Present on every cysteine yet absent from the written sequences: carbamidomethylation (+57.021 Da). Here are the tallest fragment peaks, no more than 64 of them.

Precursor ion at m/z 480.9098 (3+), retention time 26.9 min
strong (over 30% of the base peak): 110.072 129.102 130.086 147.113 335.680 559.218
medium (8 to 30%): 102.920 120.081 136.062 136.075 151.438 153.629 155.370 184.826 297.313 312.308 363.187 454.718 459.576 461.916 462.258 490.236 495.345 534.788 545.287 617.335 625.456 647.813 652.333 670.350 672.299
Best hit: M(ox)N(-nh3)KGELVHAVTDK (prob. 75%) / none of these (prob. 25%)
Neutral mass: 1439.708 Da
Explained peaks:
* 110.072 = Imm-H
* 335.680 = y6++
* 129.102 = y1-H2O
* 147.113 = y1
* 559.218 = b5
* 130.086 = y1-NH3
* 462.258 = y4
* 490.236 = b9++
* 454.718 = b8++
* 647.813 = b12++
* 363.187 = y3
* 459.576 = precursor-CH4SO+++
* 534.788 = y10++
* 670.350 = y6
* 672.299 = b6

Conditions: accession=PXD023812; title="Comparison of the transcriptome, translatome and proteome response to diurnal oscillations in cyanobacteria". Sample source (organism): Synechocystis sp. PCC 6803 substr. GT-I. Protease: trypsin. Spectra were recorded on Q Exactive HF using HCD fragmentation.